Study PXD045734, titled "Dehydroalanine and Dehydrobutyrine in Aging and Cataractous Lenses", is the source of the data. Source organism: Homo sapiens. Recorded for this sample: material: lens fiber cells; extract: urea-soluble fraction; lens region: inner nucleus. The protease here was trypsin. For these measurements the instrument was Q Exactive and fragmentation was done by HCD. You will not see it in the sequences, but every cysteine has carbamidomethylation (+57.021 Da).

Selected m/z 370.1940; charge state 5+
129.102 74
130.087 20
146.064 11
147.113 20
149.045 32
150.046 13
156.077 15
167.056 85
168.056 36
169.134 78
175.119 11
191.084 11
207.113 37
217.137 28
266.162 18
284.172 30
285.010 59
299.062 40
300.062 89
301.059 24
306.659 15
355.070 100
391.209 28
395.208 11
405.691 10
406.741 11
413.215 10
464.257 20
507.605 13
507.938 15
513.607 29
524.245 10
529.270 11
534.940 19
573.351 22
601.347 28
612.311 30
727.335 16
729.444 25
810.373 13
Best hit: LMSFRPIKM[Oxidation]DAQEHK
Reliability: 70%
Other candidates: LM[Oxidation]SFRPIKMDAQEHK - 20%
Positional isomers that this scan does not fully resolve.
Protein match: Beta-crystallin B1 (CRYBB1, P53674)
Taxon: Homo sapiens
Assignments (best match): 147.113 [y1]; 284.172 [y2]; 413.215 [y3]; 207.113 [y3²⁺]; 612.311 [y5]; 306.659 [y5²⁺]; 727.335 [y6]; 534.940 [y13³⁺]; 129.102 [y1-H2O]; 130.087 [y1-NH3]; 266.162 [y2-H2O]; 395.208 [y3-H2O]; 524.245 [y4-NH3]; 810.373 [y7-CH4SO]; 217.137 [a2]; 391.209 [int SFR]